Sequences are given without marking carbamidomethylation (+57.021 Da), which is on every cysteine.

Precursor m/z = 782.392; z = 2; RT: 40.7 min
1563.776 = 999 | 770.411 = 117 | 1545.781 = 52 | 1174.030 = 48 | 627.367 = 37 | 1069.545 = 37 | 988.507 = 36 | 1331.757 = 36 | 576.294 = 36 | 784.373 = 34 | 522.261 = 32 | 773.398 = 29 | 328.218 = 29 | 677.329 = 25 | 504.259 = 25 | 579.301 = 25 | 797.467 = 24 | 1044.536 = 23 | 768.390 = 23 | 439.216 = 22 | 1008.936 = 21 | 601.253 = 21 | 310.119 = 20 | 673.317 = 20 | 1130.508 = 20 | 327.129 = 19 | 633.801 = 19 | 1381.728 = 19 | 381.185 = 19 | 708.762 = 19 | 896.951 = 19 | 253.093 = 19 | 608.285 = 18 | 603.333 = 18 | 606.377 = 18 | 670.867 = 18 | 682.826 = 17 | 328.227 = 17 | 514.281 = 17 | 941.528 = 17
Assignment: no reliable match
Measured neutral mass: 1562.769 Da

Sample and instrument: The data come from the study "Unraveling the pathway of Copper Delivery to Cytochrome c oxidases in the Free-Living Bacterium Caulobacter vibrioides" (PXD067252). The sample derives from Caulobacter vibrioides NA1000. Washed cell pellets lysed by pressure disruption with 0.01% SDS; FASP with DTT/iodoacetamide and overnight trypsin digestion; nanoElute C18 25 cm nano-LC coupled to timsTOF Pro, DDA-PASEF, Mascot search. Conditions of this sample: strain: NA1000; material: whole cells. The proteins underwent trypsin digestion. Spectrometer: timsTOF Pro.